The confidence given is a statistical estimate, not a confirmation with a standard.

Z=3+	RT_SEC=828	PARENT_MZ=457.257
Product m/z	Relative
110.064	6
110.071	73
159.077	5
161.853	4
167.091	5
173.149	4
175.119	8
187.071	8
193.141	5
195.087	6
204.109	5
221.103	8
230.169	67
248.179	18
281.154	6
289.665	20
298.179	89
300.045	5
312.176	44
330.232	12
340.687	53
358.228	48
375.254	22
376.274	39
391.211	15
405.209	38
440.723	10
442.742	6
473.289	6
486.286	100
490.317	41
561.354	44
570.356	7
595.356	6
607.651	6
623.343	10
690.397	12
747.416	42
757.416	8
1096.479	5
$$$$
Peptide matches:
* [TMT6plex]-QQHGEANK[TMT6plex] [near certain]
PTMs: a TMT 6/10/11-plex tag on the N-terminus and a TMT 6/10/11-plex tag on K8
Chemical formula: C52[13C]8H98N16[15N]2O18
Monoisotopic mass: 1368.7516 Da
Matched intensity: 73%
Bond coverage: 7 of 7
Order not fixed by the main ion series: none
Peak assignments:
  376.274 y1+
  490.317 y2+
  561.354 y3+
  690.397 y4+
  747.416 y5+
  442.742 y6++
  358.228 b1+
  486.286 b2+
  623.343 b3+
  312.176 b3++
  340.687 b4++
  405.209 b5++
  440.723 b6++
  473.289 y2-NH3+
  330.232 a1+
  159.077 int. GE-CO
  167.091 int. HG-CO
  187.071 int. GE
  195.087 int. HG
  110.071 immonium H
  230.169 whole tag

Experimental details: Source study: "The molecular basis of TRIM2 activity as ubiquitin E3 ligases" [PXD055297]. Species in the dataset: Homo sapiens and Mus musculus. Proteolysis was carried out with trypsin. Fragment ions were generated by HCD.